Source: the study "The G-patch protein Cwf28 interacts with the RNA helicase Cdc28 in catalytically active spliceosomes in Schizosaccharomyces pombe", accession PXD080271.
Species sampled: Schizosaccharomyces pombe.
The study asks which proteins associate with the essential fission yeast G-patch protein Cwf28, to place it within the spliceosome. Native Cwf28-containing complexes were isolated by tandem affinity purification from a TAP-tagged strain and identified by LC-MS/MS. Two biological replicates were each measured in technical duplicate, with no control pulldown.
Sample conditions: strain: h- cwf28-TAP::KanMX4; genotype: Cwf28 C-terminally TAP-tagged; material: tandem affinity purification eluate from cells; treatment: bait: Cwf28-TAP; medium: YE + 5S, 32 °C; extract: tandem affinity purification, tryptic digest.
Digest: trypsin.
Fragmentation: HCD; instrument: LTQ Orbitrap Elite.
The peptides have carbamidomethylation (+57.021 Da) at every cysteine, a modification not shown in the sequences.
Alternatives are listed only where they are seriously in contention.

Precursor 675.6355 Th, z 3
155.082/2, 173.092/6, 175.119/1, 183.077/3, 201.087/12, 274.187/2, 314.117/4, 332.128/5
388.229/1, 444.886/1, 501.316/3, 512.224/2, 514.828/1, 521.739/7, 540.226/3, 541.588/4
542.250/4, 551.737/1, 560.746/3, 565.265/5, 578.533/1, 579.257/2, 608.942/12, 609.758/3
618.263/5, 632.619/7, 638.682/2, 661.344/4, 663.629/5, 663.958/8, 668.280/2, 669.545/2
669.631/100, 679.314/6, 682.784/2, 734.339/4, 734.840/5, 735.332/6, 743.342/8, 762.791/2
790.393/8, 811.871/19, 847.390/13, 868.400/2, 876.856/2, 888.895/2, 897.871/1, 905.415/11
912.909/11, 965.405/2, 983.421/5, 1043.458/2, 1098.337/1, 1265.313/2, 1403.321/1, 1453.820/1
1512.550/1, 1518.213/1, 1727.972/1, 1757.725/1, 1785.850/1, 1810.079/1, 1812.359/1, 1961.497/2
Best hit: EAMAHQSLDHDECLNVR
Reliability: 99%
Formula: C81H129N27O30S2
Monoisotopic mass: 2023.8840 Da
Precursor error: +0.3 ppm
Cleavages seen: 15 of 16
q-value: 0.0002
Protein: Pre-mRNA-splicing factor cwf2 (cwf2, P87126)
Position in protein: 228-244
Residues whose order the peaks leave open: S7-L8
Peak identities: 175.119 = y1, 274.187 = y2, 388.229 = y3, 501.316 = y4, 661.344 = y5, 790.393 = y6, 905.415 = y7, 521.739 = y8++, 579.257 = y9++, 679.314 = y11++, 743.342 = y12++, 811.871 = y13++, 847.390 = y14++, 565.265 = y14+++, 912.909 = y15++, 608.942 = y15+++, 632.619 = y16+++, 201.087 = b2, 332.128 = b3, 540.226 = b5, 668.280 = b6, 868.400 = b8, 983.421 = b9, 560.746 = b10++, 618.263 = b11++, 682.784 = b12++, 762.791 = b13++, 734.339 = y12-H2O++, 183.077 = b2-H2O, 314.117 = b3-H2O, 965.405 = b9-H2O, 551.737 = b10-H2O++, 173.092 = a2, 669.631 = precursor-H2O+++, 734.840 = y12-H2O++ M+1